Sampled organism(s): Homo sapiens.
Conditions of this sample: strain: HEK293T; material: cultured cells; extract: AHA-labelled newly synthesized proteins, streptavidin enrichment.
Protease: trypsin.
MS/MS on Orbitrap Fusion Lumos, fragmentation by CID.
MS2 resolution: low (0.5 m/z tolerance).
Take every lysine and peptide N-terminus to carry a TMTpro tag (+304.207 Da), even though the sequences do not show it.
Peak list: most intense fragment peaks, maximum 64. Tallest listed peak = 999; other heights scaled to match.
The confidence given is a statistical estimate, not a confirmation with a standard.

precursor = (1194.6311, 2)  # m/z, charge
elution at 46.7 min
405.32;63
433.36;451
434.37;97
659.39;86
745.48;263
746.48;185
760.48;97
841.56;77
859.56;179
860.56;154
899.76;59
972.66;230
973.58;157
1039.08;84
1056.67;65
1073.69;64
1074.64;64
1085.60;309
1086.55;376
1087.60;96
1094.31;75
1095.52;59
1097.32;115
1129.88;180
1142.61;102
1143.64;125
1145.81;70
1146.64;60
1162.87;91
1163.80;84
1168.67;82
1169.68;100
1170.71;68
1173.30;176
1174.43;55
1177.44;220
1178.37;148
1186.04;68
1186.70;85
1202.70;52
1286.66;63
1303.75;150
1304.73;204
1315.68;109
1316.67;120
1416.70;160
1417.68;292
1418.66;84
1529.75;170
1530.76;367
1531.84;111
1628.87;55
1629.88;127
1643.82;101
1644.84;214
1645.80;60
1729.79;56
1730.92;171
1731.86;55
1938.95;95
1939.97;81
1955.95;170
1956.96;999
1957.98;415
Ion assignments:
745.48  y6
1085.60  y9 +PQD
1186.70  y10 +T
1315.68  y11 +E
1416.70  y12 +T
1529.75  y13 +L
1628.87  y14 +V
1729.79  y15 +T
1955.95  y17 +PE
433.36  b1 +Q
659.39  b3 +PE
760.48  b4 +T
859.56  b5 +V
972.66  b6 +L
1073.69  b7 +T
1202.70  b8 +E
1303.75  b9 +T
1643.82  b12 +PQD
1168.67  y10-H2O
1169.68  y10-NH3
1938.95  y17-NH3
841.56  b5-H2O
1056.67  b7-NH3
1286.66  b9-NH3
405.32  a1
434.37  b1 iso1
973.58  b6 iso1
1170.71  y10-NH3 iso1
1939.97  y17-NH3 iso1
Proposed peptides: {"QPETVLTETPQDTIELNR": "99%"}
Formula: C96[13C]7H171N25[15N]2O37
Theoretical neutral mass: 2387.2505 Da
Precursor mass error: -1.2 ppm
Bond coverage: 9 of 17
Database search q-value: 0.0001
Source protein: Cell division cycle protein 27 homolog (CDC27, P30260)
Organism: Homo sapiens
Precursor neutral mass: 2387.248 Da
Order not fixed by the main ion series: P2-E3, P10-D12, T13-R18